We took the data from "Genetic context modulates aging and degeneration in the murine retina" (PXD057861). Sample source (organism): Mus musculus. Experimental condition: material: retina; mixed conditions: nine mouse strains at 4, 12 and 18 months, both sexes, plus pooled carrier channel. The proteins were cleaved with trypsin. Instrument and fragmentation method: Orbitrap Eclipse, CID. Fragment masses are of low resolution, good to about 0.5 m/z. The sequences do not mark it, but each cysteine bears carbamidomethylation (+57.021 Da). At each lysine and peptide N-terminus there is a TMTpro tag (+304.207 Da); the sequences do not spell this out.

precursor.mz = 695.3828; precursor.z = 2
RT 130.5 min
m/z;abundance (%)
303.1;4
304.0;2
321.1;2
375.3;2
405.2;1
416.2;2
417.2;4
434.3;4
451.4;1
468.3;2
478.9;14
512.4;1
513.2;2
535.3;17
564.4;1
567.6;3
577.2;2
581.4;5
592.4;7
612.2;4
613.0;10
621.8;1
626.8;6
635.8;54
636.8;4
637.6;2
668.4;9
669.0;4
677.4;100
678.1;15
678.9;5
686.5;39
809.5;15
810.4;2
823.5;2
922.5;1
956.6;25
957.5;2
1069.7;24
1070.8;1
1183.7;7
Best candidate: YVELFLNST
Match probability: 99%
Modifications: only the fixed ones; Chemical formula: C59[13C]7H101N11[15N]2O19; Monoisotopic mass: 1388.7512 Da; Share of listed intensity explained: 60%; Cleavages seen: 6 of 8; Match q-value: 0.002; Measured neutral mass: 1388.751 Da; Cleavage: one end was not made by the enzyme; Stretches of unproven order: E3-L4, S8-T9
Fragment matches:
y4	434.3
y5 +F	581.4
b1 +Y	468.3
b2 +V	567.6
b4 +EL	809.5
b5 +F	956.6
b6 +L	1069.7
b7 +N	1183.7
y3-H2O	303.1
y4-H2O	416.2
y4-NH3	417.2
y6-NH3	677.4
a3	668.4
prec-H2O++	686.5
b4 13C	810.4
b5 13C	957.5
b6 13C	1070.8